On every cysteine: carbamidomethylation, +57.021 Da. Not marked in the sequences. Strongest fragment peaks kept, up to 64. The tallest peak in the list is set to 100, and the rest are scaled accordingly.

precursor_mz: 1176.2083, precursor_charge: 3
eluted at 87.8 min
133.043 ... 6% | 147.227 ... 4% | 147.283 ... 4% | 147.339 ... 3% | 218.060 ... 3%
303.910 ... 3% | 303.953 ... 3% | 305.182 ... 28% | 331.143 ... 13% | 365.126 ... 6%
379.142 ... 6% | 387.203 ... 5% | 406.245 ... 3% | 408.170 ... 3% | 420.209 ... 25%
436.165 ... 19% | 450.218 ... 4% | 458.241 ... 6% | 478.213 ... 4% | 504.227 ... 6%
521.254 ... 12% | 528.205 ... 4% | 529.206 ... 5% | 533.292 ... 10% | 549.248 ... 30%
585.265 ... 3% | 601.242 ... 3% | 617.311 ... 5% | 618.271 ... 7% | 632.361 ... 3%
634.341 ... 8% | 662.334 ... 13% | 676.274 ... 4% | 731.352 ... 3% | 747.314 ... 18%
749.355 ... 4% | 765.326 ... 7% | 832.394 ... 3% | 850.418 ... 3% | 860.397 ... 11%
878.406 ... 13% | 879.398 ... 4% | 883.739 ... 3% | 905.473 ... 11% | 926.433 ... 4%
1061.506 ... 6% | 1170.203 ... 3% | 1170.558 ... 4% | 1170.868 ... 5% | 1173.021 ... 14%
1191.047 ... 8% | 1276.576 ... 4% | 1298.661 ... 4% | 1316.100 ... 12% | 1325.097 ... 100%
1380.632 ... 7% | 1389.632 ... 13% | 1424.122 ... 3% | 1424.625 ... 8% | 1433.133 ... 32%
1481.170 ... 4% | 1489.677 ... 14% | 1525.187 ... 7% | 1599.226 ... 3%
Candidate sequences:
* IGCFALSEPGNGSDAGAASTTAREEGDSWVLN(deam)GTK	90%
PTMs: deamidation on N32
Elemental formula: C147H228N42O57S
Calculated mass: 3525.5954 Da
Precursor mass error: +2.2 ppm
Explained intensity: 78%
Bonds covered: 16 of 34
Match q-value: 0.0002
Protein match: Short-chain specific acyl-CoA dehydrogenase, mitochondrial (Acads, Q07417)
Position in protein: 149-183
Neutral mass: 3525.603 Da
Fragment ions:
| m/z | ion |
|---|---|
| 133.04 | Imm-C(cam) |
| 218.06 | GC internal |
| 305.18 | y3 |
| 331.14 | b3 |
| 365.13 | GCF internal |
| 379.14 | CFA internal |
| 420.21 | y4 |
| 436.17 | GCFA internal |
| 450.22 | a4 |
| 478.21 | b4 |
| 521.25 | a5 |
| 528.21 | PGNGSD internal |
| 533.29 | y5 |
| 549.25 | b5 |
| 632.36 | y6 |
| 634.34 | a6 |
| 662.33 | b6 |
| 731.35 | b7-H2O |
| 749.36 | b7 |
| 832.39 | y15^2 |
| 860.40 | b8-H2O |
| 878.41 | b8 |
| 905.47 | y8 |
| 926.43 | y17^2 |
| 1061.51 | y21^2 |
| 1170.20 | p-H2O^3 |
| 1191.05 | y24^2 |
| 1276.58 | y26^2 |
| 1316.10 | y27-H2O^2 |
| 1325.10 | y27^2 |
| 1380.63 | y28-H2O^2 |
| 1389.63 | y28^2 |
| 1424.12 | y29-H2O^2 |
| 1424.63 | y29-NH3^2 |
| 1433.13 | y29^2 |
| 1481.17 | y30-NH3^2 |
| 1489.68 | y30^2 |
| 1525.19 | y31^2 |

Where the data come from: The analysed material came from Mus musculus. The sample: genotype: wild type; health: healthy. The protease used was trypsin. Acquisition: HCD on Q Exactive HF-X.